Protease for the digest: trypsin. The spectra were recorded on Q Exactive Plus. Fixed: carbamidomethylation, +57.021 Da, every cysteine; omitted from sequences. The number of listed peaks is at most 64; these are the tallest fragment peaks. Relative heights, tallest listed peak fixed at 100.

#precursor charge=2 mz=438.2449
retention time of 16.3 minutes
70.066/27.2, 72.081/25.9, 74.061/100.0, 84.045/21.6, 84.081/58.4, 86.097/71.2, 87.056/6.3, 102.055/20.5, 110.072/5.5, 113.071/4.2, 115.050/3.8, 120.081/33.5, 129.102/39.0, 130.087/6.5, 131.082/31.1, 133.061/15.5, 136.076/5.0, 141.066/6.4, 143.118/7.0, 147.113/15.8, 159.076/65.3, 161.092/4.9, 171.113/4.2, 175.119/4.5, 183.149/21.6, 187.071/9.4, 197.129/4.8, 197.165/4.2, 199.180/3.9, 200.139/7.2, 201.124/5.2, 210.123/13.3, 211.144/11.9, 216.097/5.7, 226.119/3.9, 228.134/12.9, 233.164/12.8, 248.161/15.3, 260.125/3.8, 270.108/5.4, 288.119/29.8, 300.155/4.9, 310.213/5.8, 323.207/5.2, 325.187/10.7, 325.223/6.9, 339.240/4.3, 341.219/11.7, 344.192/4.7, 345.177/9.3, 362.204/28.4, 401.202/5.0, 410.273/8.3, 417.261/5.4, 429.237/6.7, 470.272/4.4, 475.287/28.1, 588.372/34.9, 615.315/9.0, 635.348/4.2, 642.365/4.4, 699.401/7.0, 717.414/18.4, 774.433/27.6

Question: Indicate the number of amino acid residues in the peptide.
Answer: Length: 8 residues.

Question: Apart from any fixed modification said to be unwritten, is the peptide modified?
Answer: Negative.

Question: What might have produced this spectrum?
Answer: TGEITVQK
Reliability: secure

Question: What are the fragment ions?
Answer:
72.081	imm V
74.061	a1
84.045	imm E-H2O
84.081	imm K-NH3
86.097	imm L/I
102.055	imm E
129.102	y1-H2O
130.087	y1-NH3
131.082	a2
141.066	b2-H2O
147.113	y1
159.076	b2
187.071	GE internal
200.139	VQ-CO internal
201.124	TV internal
228.134	VQ internal
260.125	a3
270.108	b3-H2O
288.119	b3
300.155	GEI internal
401.202	b4
429.237	parent-H2O²⁺
475.287	y4
588.372	y5
699.401	y6-H2O
717.414	y6
774.433	y7